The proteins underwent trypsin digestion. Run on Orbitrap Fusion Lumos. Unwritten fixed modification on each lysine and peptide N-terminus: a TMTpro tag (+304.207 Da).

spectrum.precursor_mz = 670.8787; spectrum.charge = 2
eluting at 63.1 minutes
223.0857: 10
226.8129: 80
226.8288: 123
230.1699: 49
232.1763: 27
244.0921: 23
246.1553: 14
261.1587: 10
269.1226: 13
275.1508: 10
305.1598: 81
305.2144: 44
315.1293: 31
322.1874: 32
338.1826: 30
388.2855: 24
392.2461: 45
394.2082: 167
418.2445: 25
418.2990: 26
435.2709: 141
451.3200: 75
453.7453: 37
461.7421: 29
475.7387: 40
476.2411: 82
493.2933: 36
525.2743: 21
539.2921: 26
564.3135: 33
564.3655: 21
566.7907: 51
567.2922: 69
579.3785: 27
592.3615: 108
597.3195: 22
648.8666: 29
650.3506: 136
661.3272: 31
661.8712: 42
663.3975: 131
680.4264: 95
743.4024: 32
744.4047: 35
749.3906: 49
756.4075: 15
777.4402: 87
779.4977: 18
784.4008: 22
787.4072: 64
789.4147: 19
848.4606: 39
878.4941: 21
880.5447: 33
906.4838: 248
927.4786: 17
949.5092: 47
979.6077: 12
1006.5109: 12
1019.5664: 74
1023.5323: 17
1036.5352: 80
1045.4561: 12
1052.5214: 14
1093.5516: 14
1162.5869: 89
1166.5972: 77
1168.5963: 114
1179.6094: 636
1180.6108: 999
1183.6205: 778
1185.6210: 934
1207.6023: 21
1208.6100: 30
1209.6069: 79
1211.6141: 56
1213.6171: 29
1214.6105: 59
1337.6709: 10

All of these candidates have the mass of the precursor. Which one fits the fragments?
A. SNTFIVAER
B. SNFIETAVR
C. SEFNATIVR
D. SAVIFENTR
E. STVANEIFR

Chosen: E (STVANEIFR).

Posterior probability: 0.99
Fragment assignments: b6 906.4838, y3 435.2709, b4 663.3975, b3 592.3615, b5 777.4402, y2-NH3 305.1598, b7 1019.5664, y6 749.3906, y8 949.5092, b1 392.2461, cleaved tag 305.2144, precursor-H2O++ 661.8712, y7 848.4606, b2 493.2933, y4 564.3135, y2 322.1874, y5-NH3 661.3272, y3-NH3 418.2445, a6 878.4941, a3 564.3655